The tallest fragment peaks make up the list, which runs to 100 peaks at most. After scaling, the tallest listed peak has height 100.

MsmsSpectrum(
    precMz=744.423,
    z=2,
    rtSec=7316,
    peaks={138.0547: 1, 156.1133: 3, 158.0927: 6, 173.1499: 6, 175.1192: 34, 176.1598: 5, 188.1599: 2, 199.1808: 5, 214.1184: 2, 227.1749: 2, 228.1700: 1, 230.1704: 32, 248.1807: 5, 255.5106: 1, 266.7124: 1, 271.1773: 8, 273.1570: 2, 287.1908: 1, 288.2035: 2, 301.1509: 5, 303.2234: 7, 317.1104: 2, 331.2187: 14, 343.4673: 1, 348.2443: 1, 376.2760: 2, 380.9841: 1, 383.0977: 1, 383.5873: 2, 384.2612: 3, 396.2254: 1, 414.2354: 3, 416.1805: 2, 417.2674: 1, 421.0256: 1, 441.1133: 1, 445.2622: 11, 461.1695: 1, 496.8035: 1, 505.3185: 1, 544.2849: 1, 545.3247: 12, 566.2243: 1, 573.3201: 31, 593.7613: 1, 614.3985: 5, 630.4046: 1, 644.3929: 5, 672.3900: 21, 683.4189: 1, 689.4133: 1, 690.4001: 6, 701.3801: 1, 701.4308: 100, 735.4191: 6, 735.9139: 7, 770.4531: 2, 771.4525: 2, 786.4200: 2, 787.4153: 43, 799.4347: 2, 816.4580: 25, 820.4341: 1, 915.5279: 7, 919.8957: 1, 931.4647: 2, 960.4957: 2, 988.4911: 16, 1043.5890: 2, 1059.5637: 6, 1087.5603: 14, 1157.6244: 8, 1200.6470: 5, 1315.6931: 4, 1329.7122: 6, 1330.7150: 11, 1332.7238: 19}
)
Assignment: (+229.16)-TNQVN(+0.98)SGGVLLR
Reliability: very strong, 99%
Share of listed intensity explained: 80%; Organism: Homo sapiens; Observed mass: 1486.831 Da; Stretches of unproven order: none
Ions assigned:
701.4308	y7
787.4153	b5
175.1192	y1
230.1704	intact tag
573.3201	b3
816.4580	y8
672.3900	b4
988.4911	b8
1087.5603	b9
331.2187	b1
545.3247	a3
445.2622	b2
271.1773	y2-NH3
1157.6244	y11
915.5279	y9
303.2234	a1
735.9139	p-NH3++
735.4191	p-H2O++
158.0927	y1-NH3
1059.5637	a9
199.1808	internal LL-CO
301.1509	internal SGGV
644.3929	a4
1200.6470	b10
614.3985	y6
384.2612	y3-NH3
227.1749	internal LL
288.2035	y2
960.4957	a8
1043.5890	y10
317.1104	internal N(+0.98)SGG
799.4347	y8-NH3
214.1184	internal GGV
931.4647	b7
683.4189	y7-H2O
417.2674	a2

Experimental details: The analysed material came from Homo sapiens. Experimental condition: material: lung tissue; clinical group: never-smoker lung adenocarcinoma without EGFR or ALK alteration; extract: tryptic peptides, high-pH reversed-phase fraction, global proteome; fraction: 9. Proteolytic enzyme: trypsin. Precursors were fragmented using HCD; instrument: Q Exactive.